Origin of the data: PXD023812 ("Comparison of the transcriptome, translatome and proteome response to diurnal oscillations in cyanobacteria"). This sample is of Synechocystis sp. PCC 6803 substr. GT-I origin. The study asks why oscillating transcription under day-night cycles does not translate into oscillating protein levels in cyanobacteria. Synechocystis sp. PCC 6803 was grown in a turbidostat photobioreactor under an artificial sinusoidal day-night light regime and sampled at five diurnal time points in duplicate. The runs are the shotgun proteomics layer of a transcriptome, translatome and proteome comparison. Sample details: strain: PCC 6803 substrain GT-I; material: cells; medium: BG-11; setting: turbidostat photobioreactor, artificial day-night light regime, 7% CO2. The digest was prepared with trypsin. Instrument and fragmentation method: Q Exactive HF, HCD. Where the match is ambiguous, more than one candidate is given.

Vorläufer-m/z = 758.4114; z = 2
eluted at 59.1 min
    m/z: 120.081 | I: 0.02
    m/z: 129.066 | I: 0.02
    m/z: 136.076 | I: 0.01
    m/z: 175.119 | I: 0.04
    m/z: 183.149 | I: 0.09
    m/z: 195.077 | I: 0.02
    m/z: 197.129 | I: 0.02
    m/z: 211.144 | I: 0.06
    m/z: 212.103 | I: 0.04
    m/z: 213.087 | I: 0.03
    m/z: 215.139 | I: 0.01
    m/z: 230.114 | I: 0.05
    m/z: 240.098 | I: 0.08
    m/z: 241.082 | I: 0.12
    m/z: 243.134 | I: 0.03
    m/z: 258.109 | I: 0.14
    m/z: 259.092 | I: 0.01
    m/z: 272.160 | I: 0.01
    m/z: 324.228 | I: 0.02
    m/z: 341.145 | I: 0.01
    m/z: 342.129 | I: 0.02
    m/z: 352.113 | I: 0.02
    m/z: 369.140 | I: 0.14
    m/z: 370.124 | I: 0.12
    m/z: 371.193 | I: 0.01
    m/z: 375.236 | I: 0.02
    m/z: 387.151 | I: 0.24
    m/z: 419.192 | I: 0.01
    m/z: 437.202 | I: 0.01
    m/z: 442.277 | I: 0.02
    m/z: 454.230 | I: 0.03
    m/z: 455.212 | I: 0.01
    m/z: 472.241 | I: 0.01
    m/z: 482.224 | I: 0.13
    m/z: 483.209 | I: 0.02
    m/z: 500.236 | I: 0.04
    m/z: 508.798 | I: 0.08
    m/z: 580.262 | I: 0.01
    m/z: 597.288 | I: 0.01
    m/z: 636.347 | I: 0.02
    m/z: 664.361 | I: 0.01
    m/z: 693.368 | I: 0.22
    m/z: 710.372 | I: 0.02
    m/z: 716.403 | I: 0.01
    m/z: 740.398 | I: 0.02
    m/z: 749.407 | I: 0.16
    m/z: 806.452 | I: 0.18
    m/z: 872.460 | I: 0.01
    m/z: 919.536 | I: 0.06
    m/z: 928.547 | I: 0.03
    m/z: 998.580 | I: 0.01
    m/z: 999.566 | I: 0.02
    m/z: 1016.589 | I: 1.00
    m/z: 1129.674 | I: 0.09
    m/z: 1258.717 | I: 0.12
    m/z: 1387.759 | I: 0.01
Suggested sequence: QEELPIIGNFSLR, confident, 99%
Theoretical neutral mass: 1514.8093 Da; Precursor error: -0.7 ppm; Explained intensity: 90%; Cleavages seen: 10 of 12; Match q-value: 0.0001; Protein match: Trigger factor (tig, Q55511); Protein positions: 82-94; Neutral mass: 1514.808 Da; Residues the ladder does not order: N9-F10, S11-L12
Identified fragments: 120.08 [Imm-F] | 175.12 [y1] | 183.15 [internal LP-CO] | 211.14 [internal LP] | 215.14 [internal EL-CO] | 230.11 [a2] | 240.10 [b2-H2O] | 241.08 [b2-NH3] | 243.13 [internal EL] | 258.11 [b2] | 259.09 [internal EE] | 324.23 [internal LPI] | 369.14 [b3-H2O] | 370.12 [b3-NH3] | 375.24 [y3] | 387.15 [b3] | 472.24 [a4] | 482.22 [b4-H2O] | 483.21 [b4-NH3] | 500.24 [b4] | 508.80 [y9^2+] | 580.26 [b5-NH3] | 597.29 [b5] | 636.35 [y5] | 693.37 [y6] | 710.37 [b6] | 749.41 [precursor-H2O^2+] | 806.45 [y7] | 919.54 [y8] | 998.58 [y9-H2O] | 999.57 [y9-NH3] | 1016.59 [y9] | 1129.67 [y10] | 1258.72 [y11] | 1387.76 [y12]